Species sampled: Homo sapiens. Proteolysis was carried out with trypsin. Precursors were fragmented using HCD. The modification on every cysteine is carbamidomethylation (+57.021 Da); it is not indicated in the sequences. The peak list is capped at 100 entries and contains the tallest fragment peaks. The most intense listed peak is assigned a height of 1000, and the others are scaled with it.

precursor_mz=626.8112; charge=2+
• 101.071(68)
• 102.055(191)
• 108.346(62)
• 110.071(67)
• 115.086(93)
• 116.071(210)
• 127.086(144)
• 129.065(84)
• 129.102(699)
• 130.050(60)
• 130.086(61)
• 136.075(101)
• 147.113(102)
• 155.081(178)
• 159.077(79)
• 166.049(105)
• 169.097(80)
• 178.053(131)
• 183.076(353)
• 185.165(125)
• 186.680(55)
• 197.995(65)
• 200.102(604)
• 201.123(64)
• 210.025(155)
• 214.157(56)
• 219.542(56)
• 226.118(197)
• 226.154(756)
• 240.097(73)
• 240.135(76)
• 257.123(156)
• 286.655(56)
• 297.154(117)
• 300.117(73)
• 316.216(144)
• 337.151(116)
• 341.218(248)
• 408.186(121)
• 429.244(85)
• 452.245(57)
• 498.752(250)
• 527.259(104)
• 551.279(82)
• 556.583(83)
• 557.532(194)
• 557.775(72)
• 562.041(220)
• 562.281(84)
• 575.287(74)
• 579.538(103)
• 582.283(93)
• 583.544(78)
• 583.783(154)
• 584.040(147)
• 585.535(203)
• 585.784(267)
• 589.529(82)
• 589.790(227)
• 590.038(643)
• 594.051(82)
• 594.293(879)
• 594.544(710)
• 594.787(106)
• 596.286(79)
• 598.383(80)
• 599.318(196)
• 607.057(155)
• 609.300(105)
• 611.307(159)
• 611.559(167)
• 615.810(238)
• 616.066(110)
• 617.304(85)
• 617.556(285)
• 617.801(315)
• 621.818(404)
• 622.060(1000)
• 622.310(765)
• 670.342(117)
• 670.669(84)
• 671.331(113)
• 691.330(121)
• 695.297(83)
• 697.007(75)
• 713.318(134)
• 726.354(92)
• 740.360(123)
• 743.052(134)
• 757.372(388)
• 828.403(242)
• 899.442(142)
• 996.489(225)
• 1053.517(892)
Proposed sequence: AQGPAASAEEPKP [99%]
Monoisotopic mass: 1251.6095 Da
Specificity: one end was not made by the enzyme
Order not fixed by the main ion series: A1-Q2, A8-E10, P11-K12
Peak assignments: y1 (116.071), y3 (341.218), y6 (670.342), y7 (757.372), y8 (828.403), y9 (899.442), y10 (996.489), y10^2+ (498.752), y11 (1053.517), y11^2+ (527.259), b2 (200.102), b3 (257.123), y2-H2O (226.154), y4-H2O (452.245), y5-NH3 (582.283), b2-NH3 (183.076), b3-NH3 (240.097), b4-NH3 (337.151), b5-NH3 (408.186), p-H2O^2+ (617.801), internal-GPA (226.118), internal-PAA (240.135), internal-GPAA (297.154), imm. Q (101.071), imm. E (102.055)